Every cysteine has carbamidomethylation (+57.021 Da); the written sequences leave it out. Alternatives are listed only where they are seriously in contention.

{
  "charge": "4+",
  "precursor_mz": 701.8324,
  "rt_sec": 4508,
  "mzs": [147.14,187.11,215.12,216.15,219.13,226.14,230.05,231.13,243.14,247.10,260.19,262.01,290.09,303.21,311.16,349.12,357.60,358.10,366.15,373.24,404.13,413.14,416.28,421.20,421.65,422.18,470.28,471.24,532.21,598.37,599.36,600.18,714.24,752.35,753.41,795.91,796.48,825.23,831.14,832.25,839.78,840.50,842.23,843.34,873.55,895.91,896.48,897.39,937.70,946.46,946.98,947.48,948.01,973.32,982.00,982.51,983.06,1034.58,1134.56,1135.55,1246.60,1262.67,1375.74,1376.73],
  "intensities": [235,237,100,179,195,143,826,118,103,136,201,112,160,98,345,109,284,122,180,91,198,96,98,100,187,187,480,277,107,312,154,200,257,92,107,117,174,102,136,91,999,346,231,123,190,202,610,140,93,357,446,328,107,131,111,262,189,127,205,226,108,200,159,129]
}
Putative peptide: YM(+15.99)CENQATISSKLQTCCDKPLLK, 0.99
Mods: oxidation on M2
Molecular formula: C116H194N32O40S4
Calculated monoisotopic mass: 2803.3013 Da
Backbone bonds with an ion: 18 of 22
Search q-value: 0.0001
Taxon: Mus musculus
Precursor neutral mass: 2803.300 Da
Residues the ladder does not order: Y1-M2, C3-E4, T15-C16, C17-D18
Peaks accounted for: {"y1": 147.14, "y2": 260.19, "y3": 373.24, "y3 2+": 187.11, "y4": 470.28, "y5": 598.37, "y7": 873.55, "y9": 1134.56, "y10": 1262.67, "y11": 1375.74, "y12 2+": 752.35, "y13 2+": 795.91, "y14 2+": 839.78, "y15 2+": 895.91, "y16 2+": 946.98, "y17 2+": 982.51, "b2": 311.16, "b4": 600.18, "b5": 714.24, "b6": 842.23, "y2-NH3": 243.14, "y16-H2O 2+": 937.70, "b6-NH3": 825.23, "y5 isotope": 599.36, "b6 isotope": 843.34, "y11 isotope": 1376.73}

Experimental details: Taxon: Mus musculus. The enzyme used for digestion was trypsin. Fragment masses are of low resolution, good to about 0.5 m/z.